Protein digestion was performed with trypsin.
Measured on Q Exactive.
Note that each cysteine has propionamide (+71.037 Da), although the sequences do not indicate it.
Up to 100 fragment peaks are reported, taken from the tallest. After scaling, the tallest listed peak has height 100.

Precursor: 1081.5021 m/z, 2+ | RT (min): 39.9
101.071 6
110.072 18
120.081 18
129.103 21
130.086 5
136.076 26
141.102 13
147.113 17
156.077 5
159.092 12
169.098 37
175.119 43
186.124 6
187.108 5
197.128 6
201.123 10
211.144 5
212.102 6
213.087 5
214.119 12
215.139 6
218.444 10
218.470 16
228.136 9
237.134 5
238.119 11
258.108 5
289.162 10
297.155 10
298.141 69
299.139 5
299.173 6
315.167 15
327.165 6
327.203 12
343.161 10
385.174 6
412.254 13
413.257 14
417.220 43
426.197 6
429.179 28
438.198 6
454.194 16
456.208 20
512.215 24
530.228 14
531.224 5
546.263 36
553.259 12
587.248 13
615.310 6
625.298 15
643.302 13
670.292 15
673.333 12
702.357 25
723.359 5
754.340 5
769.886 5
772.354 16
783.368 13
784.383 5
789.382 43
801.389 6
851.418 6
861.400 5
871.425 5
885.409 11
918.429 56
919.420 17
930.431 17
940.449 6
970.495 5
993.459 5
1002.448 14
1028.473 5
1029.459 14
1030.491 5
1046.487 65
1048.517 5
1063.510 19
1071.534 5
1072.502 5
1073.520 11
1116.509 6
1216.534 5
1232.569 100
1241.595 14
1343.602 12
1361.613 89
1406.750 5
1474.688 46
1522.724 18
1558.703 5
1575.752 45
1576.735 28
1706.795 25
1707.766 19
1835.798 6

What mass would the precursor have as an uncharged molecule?
Subtract 1.00728 from the m/z and multiply the result by 2: 2160.990 Da.

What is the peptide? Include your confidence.
ASPAEMTLEWQESGVEGANR
Chance of being right: 99%

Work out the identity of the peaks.
y1 = 175.12, y2 = 289.16, y4 = 417.22, y5 = 546.26, y7 = 702.36, y8 = 789.38, y9 = 918.43, y10 = 1046.49, y11 = 1232.57, y12 = 1361.61, y13 = 1474.69, y14 = 1575.75, y15 = 1706.80, y16 = 1835.80, y18(2+) = 1002.45, b4 = 327.17, b5 = 456.21, b6 = 587.25, b8 = 801.39, b9 = 930.43, b10 = 1116.51, y8-NH3 = 772.35, y10-H2O = 1028.47, y10-NH3 = 1029.46, y12-H2O = 1343.60, y14-NH3 = 1558.70, y18-H2O(2+) = 993.46, b3-H2O = 238.12, b5-H2O = 438.20, b7-H2O = 670.29, b8-H2O = 783.37, a3 = 228.14, a4 = 299.17, precursor-H2O(2+) = 1072.50, PA-CO internal = 141.10, PA internal = 169.10, TL-H2O internal = 197.13, TL internal = 215.14, QE internal = 258.11, PAE internal = 298.14, GVEG internal = 343.16, SPAE internal = 385.17, PAEM internal = 429.18, PAEMT internal = 530.23, WQES internal = 531.22, Imm-Q = 101.07, Imm-W = 159.09